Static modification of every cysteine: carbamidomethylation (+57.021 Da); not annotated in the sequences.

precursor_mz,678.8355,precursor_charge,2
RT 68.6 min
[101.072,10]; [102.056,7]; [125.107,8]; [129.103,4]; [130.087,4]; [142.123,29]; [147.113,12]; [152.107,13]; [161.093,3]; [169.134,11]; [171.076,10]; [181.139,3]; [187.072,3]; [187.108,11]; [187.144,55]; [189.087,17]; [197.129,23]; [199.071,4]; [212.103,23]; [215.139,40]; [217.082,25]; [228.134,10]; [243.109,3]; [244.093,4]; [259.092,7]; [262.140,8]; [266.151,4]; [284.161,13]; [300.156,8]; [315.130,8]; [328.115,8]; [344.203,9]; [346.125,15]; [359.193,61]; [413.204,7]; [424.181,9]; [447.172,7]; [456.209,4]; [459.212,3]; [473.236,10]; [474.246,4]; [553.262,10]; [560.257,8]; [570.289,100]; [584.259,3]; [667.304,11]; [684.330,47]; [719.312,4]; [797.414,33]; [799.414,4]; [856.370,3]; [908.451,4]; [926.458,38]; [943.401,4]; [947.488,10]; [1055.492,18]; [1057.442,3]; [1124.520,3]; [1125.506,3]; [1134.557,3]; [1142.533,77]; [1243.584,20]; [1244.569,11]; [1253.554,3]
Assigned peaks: y1 +K 147.11, y2 +D 262.14, y3 +P 359.19, y4 +N 473.24, y5 +P 570.29, y6 +N 684.33, y7 +L 797.41, y8 +E 926.46, y9 +E 1055.49, y10 +S 1142.53, y11 +T 1243.58, b2 +LT 215.14, b5 +SEE 560.26, y1-H2O 129.10, y1-NH3 130.09, y4-NH3 456.21, y5-NH3 553.26, y6-NH3 667.30, y8-H2O 908.45, y10-H2O 1124.52, y10-NH3 1125.51, b2-H2O 197.13, b3-H2O 284.16, b4-H2O 413.20, a2 187.14, int TS-CO 161.09, int TS-H2O 171.08, int TS 189.09, int SE-H2O 199.07, int NP 212.10, int SE 217.08, int LN 228.13, int EE 259.09, int SEE-H2O 328.12, int SEE 346.13, int PNPD 424.18, int TSEE 447.17, int SEEL 459.21, immonium E 102.06
Best hit: LTSEELNPNPDK
P(correct): 99%
Modified residues: none
Theoretical neutral mass: 1355.6569 Da
Matched intensity: 81%
Bonds covered: 11 of 11
Protein's organism: Homo sapiens
Order not fixed by the main ion series: none

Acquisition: Species: Homo sapiens. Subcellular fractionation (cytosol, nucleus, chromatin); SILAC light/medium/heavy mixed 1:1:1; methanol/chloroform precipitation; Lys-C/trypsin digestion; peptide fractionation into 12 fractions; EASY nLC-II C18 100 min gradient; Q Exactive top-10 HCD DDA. Experimental condition: material: cultured cells; method: SILAC triplex (light, medium, heavy), Q Exactive HCD DDA; mixed cell types: embryonic stem cells, embryonic stem cell-derived MSC, bone marrow-derived MSC; extract: cytosolic protein fraction; fraction: 1. The fragmentation method was HCD.